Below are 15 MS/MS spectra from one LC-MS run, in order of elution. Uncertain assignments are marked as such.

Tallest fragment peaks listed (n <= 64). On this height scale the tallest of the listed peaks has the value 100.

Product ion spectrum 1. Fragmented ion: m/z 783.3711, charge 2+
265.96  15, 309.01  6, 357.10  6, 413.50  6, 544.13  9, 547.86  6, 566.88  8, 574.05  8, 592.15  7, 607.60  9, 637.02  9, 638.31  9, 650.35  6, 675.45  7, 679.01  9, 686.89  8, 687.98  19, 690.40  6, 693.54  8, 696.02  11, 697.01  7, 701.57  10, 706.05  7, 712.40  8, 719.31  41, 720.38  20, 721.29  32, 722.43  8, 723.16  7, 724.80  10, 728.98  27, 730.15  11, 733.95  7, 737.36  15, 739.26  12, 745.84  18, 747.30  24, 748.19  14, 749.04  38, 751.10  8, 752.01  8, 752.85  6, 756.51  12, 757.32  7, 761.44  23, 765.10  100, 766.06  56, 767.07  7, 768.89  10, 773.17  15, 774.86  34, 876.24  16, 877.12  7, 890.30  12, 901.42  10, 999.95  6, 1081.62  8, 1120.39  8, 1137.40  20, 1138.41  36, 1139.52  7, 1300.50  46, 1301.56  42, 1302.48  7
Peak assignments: 876.24 y(8), 1137.40 y(11) +GGF, 1300.50 y(12) +Y, 719.31 y(13)++ +H, 265.96 b(2) +[Carbamidomethyl]-AH, 890.30 b(8), 1120.39 y(11)-NH3, 773.17 b(7)-H2O, 877.12 y(8) isotope, 1301.56 y(12) isotope
Putative peptide: [Carbamidomethyl]-AHYGGFTVQNEASK (low, 45%); alternatively AH[Carbamidomethyl]YGGFTVQNEASK (very low, 20%)
Too few site-determining ions to place the modification firmly.

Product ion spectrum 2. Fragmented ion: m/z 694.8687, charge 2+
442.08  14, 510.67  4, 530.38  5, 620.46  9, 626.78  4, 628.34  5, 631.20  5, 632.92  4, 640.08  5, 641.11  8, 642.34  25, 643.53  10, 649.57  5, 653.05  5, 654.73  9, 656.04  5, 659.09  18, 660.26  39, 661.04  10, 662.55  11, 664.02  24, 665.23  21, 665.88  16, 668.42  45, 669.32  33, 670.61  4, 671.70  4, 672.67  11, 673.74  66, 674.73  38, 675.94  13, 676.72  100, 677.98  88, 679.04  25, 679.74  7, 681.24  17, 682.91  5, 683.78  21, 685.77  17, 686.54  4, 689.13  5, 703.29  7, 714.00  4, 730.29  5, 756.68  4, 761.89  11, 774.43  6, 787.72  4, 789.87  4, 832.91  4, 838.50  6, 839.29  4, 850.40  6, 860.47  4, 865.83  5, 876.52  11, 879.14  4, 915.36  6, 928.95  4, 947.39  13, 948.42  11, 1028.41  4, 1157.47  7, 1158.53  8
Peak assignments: 660.26 y(5), 860.47 y(7) +VT, 947.39 y(8) +S, 442.08 b(3) +[Carbamidomethyl]-RLD, 628.34 b(5) +SV, 915.36 b(7) +TW, 1028.41 b(8) +L, 642.34 y(5)-H2O, 1158.53 y(10)-NH3, 685.77 parent-H2O++, 643.53 y(5)-H2O isotope
Putative peptide: [Carbamidomethyl]-RLDSVTWLEGR (very low, 20%); alternatively RLD[Carbamidomethyl]SVTWLEGR (very low, 10%)
Too few site-determining ions to place the modification firmly.

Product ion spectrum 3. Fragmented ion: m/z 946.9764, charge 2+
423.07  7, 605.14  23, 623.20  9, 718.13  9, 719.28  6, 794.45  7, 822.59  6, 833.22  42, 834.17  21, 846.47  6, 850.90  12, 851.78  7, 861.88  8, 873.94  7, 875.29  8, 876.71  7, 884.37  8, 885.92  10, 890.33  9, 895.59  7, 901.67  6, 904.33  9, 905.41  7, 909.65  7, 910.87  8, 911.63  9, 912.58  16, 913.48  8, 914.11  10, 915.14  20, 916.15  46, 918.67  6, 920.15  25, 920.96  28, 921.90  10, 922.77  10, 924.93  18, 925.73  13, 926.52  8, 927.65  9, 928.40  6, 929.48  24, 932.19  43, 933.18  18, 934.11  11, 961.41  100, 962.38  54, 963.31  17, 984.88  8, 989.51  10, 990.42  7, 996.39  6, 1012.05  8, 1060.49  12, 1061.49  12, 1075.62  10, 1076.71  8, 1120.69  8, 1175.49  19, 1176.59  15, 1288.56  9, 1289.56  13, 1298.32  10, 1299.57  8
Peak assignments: 423.07 y(3) +FTR, 623.20 y(5) +SI, 961.41 y(8) +PIQ, 1060.49 y(9) +V, 1175.49 y(10) +D, 1288.56 y(11) +L, 605.14 b(5), 718.13 b(6) +L, 833.22 b(7) +D, 932.19 b(8) +V, 846.47 y(7)-H2O, 904.33 a(8), 834.17 b(7) isotope, 933.18 b(8) isotope, 962.38 y(8) isotope, 1176.59 y(10) isotope
Putative peptide: [Carbamidomethyl]-MESAELDVPIQSIFTR (very low, 30%)

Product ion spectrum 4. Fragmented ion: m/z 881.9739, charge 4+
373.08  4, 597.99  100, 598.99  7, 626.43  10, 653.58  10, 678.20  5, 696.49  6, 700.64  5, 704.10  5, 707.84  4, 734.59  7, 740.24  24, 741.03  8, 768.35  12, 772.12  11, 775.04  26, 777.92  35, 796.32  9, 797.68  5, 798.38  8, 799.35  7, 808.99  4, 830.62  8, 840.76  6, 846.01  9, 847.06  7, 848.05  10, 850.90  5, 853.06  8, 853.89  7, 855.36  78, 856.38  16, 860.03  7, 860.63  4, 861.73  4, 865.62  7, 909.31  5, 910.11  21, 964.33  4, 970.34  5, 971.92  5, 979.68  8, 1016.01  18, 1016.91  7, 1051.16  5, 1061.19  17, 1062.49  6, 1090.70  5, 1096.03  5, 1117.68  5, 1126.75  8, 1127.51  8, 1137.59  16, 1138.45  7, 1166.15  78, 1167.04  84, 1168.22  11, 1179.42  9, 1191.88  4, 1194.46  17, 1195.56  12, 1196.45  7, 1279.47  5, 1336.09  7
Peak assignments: no ion series assigned
Putative peptide: none found

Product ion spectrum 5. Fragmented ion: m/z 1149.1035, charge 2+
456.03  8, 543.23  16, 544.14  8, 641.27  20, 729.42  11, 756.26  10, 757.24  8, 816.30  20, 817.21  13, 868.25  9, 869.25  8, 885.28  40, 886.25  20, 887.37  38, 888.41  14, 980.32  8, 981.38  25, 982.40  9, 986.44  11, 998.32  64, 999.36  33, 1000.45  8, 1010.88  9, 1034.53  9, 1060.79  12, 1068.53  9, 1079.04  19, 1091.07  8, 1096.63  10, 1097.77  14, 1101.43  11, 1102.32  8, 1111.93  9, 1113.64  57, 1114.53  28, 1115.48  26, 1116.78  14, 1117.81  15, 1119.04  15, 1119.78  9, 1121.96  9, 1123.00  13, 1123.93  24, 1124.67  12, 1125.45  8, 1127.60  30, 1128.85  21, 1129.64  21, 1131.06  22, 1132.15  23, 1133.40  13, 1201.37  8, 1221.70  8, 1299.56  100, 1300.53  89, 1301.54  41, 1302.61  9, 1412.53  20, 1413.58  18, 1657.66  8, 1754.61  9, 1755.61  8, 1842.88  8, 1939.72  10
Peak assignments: 543.23 y(5), 729.42 y(7) +GE, 816.30 y(8) +S, 887.37 y(9) +A, 986.44 y(10) +V, 1101.43 y(11) +D, 1299.56 y(13) +PT, 1412.53 y(14) +L, 1034.53 y(20)++, 456.03 b(4), 641.27 b(6) +NA, 756.26 b(7) +D, 885.28 b(8) +E, 998.32 b(9) +L, 1754.61 b(17), 868.25 b(8)-NH3, 980.32 b(9)-H2O, 981.38 b(9)-NH3, 544.14 y(5) isotope, 817.21 y(8) isotope, 886.25 b(8) isotope, 888.41 y(9) isotope, 982.40 b(9)-NH3 isotope, 999.36 b(9) isotope, 1102.32 y(11) isotope, 1300.53 y(13) isotope, 1413.58 y(14) isotope, 1755.61 b(17) isotope
Putative peptide: [Carbamidomethyl]-TALINADELPTDVASGEALLAR (moderate, 70%)

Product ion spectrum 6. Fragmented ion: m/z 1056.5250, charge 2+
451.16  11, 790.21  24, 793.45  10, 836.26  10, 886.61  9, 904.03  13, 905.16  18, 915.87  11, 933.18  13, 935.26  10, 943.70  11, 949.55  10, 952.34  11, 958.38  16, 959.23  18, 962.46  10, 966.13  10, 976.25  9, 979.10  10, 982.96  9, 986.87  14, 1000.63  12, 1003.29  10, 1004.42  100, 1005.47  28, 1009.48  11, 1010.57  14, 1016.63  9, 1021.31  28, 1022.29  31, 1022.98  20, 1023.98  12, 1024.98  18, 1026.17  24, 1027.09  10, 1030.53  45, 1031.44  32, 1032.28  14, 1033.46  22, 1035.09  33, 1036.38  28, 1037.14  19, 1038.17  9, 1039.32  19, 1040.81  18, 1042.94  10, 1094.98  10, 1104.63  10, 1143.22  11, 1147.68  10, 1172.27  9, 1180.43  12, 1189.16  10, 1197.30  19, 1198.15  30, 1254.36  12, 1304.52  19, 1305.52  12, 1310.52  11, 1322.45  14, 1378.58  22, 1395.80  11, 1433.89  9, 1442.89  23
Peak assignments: 451.16 y(3) +YIR, 1322.45 b(11), 1304.52 b(11)-H2O, 1305.52 b(11)-H2O isotope
Putative peptide: [Carbamidomethyl]-LDVATDNFFQNPELYIR (very low, 35%)

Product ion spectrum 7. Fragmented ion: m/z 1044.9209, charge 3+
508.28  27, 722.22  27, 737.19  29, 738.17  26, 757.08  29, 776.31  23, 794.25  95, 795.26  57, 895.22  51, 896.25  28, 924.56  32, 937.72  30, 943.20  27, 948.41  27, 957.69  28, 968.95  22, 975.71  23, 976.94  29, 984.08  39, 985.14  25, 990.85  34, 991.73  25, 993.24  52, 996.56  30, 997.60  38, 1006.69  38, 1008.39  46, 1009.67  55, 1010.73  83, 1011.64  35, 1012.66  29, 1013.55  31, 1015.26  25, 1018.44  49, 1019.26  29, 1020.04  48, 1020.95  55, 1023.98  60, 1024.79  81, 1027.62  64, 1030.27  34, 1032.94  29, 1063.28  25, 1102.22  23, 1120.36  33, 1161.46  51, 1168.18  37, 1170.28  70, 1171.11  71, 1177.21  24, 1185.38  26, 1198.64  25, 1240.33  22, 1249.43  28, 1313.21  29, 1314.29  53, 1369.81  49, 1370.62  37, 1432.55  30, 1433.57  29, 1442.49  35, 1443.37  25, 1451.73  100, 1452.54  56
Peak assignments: 508.28 y(4), 737.19 y(6) +TQ, 794.25 y(7) +G, 895.22 y(8) +T, 1008.39 y(9) +L, 1432.55 y(13), 1015.26 y(19)++, 1185.38 y(22)++ +PK[Carbamidomethyl]G, 957.69 y(26)+++, 757.08 b(13)++, 1006.69 b(18)++, 1063.28 b(19)++ +L, 1170.28 b(21)++ +LT, 1198.64 b(22)++ +G, 1313.21 b(24)++ +TQ, 1369.81 b(25)++ +L, 1451.73 b(26)++ +Y, 776.31 y(7)-H2O, 1240.33 b(23)-H2O++ or y(23)-H2O++, 1249.43 y(23)++ or b(23)++, 795.26 y(7) isotope, 896.25 y(8) isotope, 1433.57 y(13) isotope
Putative peptide: VYLFLQPK[Carbamidomethyl]GPQALSTPTLLLTGTQLYGR (very low, 20%); alternatively [Carbamidomethyl]-VYLFLQPKGPQALSTPTLLLTGTQLYGR (very low, 15%)
Too few site-determining ions to place the modification firmly.

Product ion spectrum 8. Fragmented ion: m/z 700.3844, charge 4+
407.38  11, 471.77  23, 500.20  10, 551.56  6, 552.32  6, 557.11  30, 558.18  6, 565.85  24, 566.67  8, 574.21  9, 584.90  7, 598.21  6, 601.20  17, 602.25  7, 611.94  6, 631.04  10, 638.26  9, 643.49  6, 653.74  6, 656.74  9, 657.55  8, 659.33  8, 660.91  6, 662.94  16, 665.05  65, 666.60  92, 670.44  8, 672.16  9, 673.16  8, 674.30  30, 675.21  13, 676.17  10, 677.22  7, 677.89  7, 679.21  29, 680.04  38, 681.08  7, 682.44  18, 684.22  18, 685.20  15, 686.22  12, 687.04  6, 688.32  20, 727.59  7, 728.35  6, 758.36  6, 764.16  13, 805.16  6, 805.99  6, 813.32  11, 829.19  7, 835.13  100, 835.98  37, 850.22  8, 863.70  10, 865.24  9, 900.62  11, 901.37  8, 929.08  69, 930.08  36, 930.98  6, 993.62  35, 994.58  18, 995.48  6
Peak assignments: 835.13 y(15)++, 900.62 y(16)++ +M, 929.08 y(17)++ +G, 993.62 y(18)++ +E, 601.20 b(5), 813.32 b(7) +VL, 407.38 b(7)++, 500.20 b(9)++ +EG, 565.85 b(10)++ +M, 471.77 b(8)++ or y(9)++, 656.74 y(12)++ or y(18)-H2O+++, 602.25 b(5) isotope
Putative peptide: SRDIEVLEGMPLFAE[Carbamidomethyl]LSGNLVPVKK (very low, 30%)

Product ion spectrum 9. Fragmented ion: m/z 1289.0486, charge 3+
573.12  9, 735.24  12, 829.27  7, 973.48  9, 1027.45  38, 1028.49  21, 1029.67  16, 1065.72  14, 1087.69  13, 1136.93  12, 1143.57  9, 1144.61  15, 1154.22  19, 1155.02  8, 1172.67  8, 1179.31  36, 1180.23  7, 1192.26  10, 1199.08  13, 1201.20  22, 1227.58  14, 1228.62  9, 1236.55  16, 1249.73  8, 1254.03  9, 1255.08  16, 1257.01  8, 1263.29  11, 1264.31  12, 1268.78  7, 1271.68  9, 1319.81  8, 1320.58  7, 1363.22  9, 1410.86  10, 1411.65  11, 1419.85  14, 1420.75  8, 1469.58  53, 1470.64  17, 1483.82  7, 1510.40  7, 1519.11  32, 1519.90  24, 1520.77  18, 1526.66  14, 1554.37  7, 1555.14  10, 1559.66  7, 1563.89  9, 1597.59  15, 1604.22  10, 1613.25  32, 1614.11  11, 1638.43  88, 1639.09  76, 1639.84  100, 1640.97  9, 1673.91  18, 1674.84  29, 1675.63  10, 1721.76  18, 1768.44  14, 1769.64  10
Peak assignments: 1027.45 y(10), 1227.58 y(12) +SL, 1469.58 y(14) +EI, 735.24 y(14)++, 1519.11 y(28)++, 1554.37 y(29)++ +A, 1638.43 y(31)++ +PA, 1673.91 y(32)++ +A, 829.27 b(9), 1559.66 b(15), 1199.08 b(23)++, 1263.29 b(24)++ +E, 1319.81 b(25)++ +I, 1363.22 b(26)++ +S, 1419.85 b(27)++ +L, 1144.61 y(22)-H2O++, 573.12 b(6)-NH3, 1639.84 b(16)-NH3, 1254.03 b(24)-H2O++, 1410.86 b(27)-H2O++, 1028.49 y(10) isotope, 1228.62 y(12) isotope, 1470.64 y(14) isotope, 1640.97 b(16)-NH3 isotope
Putative peptide: NSFGLAPAAPLQVH[Carbamidomethyl]VPLSPNQTVEISLPLNTVGSVLK (very low, 30%)

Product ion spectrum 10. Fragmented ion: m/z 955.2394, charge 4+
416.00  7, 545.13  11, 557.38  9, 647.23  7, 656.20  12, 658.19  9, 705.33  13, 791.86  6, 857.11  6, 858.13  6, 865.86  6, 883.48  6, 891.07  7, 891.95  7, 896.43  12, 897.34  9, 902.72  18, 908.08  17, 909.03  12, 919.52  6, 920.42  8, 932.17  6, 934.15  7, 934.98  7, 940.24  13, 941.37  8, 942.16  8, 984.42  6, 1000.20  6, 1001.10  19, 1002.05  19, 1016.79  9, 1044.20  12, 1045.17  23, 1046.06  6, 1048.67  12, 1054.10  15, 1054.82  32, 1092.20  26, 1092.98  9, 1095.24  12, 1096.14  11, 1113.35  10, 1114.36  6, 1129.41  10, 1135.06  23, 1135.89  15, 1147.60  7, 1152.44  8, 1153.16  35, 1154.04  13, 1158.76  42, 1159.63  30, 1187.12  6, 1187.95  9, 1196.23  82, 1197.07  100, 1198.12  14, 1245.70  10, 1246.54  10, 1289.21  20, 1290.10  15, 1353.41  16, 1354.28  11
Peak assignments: 908.08 y(14)++, 1001.10 y(16)++ +SV, 1095.24 y(18)++ +TS, 1196.23 y(20)++ +SD, 1245.70 y(21)++ +V, 1289.21 y(22)++ +S, 1353.41 y(23)++ +Q, 902.72 y(23)+++, 1092.20 y(28)+++, 1135.06 y(29)+++ +E, 1158.76 y(30)+++ +A, 545.13 b(5), 658.19 b(6) +L, 865.86 b(16)++, 1187.12 y(20)-H2O++, 857.11 b(16)-H2O++
Putative peptide: [Carbamidomethyl]-SSIAELNNNIQSVSDTSSVTFQYLTLLKDMWKK (very low, 30%)

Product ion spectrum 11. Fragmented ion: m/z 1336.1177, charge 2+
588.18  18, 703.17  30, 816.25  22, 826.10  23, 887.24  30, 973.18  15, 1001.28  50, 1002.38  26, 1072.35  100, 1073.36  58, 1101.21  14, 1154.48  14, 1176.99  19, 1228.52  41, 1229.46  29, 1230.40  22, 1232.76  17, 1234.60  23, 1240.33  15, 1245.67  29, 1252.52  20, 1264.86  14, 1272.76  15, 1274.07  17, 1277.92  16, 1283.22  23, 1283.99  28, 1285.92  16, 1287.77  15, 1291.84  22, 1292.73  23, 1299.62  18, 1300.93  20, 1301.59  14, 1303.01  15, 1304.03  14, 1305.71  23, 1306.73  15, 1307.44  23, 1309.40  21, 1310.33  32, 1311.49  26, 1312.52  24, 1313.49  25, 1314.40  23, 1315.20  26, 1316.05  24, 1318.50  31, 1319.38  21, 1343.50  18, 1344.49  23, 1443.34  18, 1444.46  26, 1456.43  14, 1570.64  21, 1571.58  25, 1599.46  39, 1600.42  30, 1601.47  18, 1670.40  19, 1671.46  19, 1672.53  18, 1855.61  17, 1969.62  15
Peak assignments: 588.18 y(5), 703.17 y(6) +D, 816.25 y(7) +L, 887.24 y(8) +A, 1001.28 y(9) +N, 1072.35 y(10) +A, 1228.52 y(12) +GV, 1343.50 y(13) +D, 1456.43 y(14) +L, 1570.64 y(15) +N, 826.10 b(6), 973.18 b(7) +F, 1101.21 b(8) +Q, 1443.34 b(11) +NLD, 1599.46 b(13) +GV, 1670.40 b(14) +A, 1855.61 b(16) +NA, 1310.33 b(10)-H2O, 1002.38 y(9) isotope, 1073.36 y(10) isotope, 1229.46 y(12) isotope, 1311.49 b(10)-H2O isotope, 1600.42 b(13) isotope, 1671.46 b(14) isotope
Putative peptide: [Carbamidomethyl]-IYDDDFFQNLDGVANALDNIDAR (moderate, 70%)

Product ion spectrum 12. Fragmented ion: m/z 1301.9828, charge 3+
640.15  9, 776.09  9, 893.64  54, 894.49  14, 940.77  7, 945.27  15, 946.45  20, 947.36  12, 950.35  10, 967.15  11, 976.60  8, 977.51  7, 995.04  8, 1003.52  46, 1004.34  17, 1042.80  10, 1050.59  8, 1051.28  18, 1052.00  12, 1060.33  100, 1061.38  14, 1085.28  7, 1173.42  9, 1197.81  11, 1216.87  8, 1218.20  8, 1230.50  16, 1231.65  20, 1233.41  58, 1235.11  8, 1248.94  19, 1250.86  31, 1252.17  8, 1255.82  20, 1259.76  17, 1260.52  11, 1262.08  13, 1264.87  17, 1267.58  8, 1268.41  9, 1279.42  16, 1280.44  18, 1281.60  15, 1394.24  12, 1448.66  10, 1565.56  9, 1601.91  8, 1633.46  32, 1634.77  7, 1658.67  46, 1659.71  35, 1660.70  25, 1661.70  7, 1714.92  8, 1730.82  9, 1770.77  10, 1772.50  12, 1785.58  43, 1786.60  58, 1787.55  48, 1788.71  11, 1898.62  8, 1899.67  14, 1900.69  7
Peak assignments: 640.15 y(5), 1785.58 y(15), 893.64 y(15)++, 1898.62 y(16) +L, 776.09 b(6), 976.60 b(8) +SL, 1233.41 b(10) +QE, 1003.52 b(18)++, 1060.33 b(19)++ +L, 1255.82 b(22)++ +PFF, 1770.77 b(31)++, 1173.42 b(21)-NH3++ or b(21)-H2O++, 1279.42 y(11) or y(23)++, 1786.60 y(15) isotope
Putative peptide: [Carbamidomethyl]-HLEEPLSLQELDTSSGVLLPFFDPDTNIVYLC[Carbamidomethyl]GK (very low, 30%); alternatively H[Carbamidomethyl]LEEPLSLQELDTSSGVLLPFFDPDTNIVYLC[Carbamidomethyl]GK (very low, 5%)
Too few site-determining ions to place the modification firmly.

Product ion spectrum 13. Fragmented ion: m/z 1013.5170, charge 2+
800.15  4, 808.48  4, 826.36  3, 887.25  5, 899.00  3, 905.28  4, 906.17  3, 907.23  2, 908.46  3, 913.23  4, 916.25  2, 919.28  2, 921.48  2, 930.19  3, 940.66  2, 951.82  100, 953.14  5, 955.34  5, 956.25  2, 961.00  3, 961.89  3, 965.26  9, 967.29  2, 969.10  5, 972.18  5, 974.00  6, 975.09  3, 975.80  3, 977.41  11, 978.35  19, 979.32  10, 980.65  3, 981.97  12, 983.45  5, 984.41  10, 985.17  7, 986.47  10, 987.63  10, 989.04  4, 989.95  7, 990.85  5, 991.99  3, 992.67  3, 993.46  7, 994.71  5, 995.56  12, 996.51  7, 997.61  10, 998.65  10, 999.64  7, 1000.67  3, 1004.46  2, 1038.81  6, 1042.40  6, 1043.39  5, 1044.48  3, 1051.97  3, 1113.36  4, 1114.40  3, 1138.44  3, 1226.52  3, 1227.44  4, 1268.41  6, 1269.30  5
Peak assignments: no ion series assigned
Putative peptide: no confident match

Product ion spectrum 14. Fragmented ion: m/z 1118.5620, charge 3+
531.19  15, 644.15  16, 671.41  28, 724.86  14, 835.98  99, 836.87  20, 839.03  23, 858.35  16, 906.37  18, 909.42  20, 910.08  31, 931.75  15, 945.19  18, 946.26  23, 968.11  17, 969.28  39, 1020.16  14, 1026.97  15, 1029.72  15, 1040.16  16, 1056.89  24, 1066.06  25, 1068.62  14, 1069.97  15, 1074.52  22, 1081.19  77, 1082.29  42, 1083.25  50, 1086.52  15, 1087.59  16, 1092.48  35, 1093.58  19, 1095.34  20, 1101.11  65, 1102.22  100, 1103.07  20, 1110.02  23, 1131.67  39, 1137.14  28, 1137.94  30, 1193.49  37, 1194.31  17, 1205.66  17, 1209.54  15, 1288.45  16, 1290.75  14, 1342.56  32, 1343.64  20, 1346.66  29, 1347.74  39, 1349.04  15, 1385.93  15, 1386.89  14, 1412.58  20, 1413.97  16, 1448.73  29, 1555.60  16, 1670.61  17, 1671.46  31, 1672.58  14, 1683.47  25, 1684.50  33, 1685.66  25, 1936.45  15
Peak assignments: 531.19 y(5), 644.15 y(6) +L, 858.35 y(8) +TL, 945.19 y(9) +S, 1670.61 y(16), 835.98 y(16)++, 909.42 y(17)++ +F, 1137.14 y(22)++, 1193.49 y(23)++ +L, 1342.56 y(26)++ +PAE, 1385.93 y(27)++ +S, 839.03 b(9), 968.11 b(10) +E, 1081.19 b(11) +L, 1683.47 b(17), 1555.60 y(15)-H2O, 1346.66 b(27)-H2O++, 1082.29 b(11) isotope
Putative peptide: [Carbamidomethyl]-SPLSAASPAELPTEGAFPDGVEDISTLLADVAR (very low, 35%)

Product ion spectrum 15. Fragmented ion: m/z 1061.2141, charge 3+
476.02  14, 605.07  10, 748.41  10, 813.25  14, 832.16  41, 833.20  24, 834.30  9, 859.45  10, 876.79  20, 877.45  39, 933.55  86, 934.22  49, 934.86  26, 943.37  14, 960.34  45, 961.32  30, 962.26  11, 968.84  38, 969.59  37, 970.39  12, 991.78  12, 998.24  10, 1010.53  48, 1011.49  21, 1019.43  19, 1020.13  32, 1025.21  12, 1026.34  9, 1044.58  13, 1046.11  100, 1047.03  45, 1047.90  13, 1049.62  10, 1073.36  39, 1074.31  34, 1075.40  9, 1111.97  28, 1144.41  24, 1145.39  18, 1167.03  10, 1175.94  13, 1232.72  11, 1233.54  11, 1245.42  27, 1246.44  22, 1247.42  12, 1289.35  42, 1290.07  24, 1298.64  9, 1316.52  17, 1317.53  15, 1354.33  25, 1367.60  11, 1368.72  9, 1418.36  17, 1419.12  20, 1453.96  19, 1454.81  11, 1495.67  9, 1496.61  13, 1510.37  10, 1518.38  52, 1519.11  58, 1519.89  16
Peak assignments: 476.02 y(4), 605.07 y(5) +E, 832.16 y(7) +NL, 960.34 y(8) +Q, 1073.36 y(9) +L, 1144.41 y(10) +A, 1245.42 y(11) +T, 1316.52 y(12) +A, 943.37 y(17)++, 1367.60 b(11), 1495.67 b(12) +Q, 748.41 b(12)++, 813.25 b(13)++ +E, 876.79 b(14)++ +Q, 933.55 b(15)++ +L, 968.84 b(16)++ +A, 1019.43 b(17)++ +T, 1111.97 b(19)++ +AL, 1175.94 b(20)++ +Q, 1232.72 b(21)++ +N, 1289.35 b(22)++ +L, 1418.36 b(24)++ +EE, 1518.38 b(26)++ +AE, 1010.53 b(17)-H2O++, 1046.11 b(18)-H2O++, 833.20 y(7) isotope, 961.32 y(8) isotope, 1145.39 y(10) isotope, 1246.44 y(11) isotope, 1317.53 y(12) isotope, 1368.72 b(11) isotope
Putative peptide: [Carbamidomethyl]-IQLLEEELDRAQEQLATALQNLEEAEK (very low, 20%); alternatively IQLLE[Carbamidomethyl]EELDRAQEQLATALQNLEEAEK (very low, 15%); alternatively IQLLEE[Carbamidomethyl]ELDRAQEQLATALQNLEEAEK (very low, 15%); alternatively IQLLEEE[Carbamidomethyl]LDRAQEQLATALQNLEEAEK (very low, 15%)
Too few site-determining ions to place the modification firmly.

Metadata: The protease used was trypsin. The peptide ions were fragmented by CID. Fragments were measured at unit resolution, so match them within 0.5 m/z.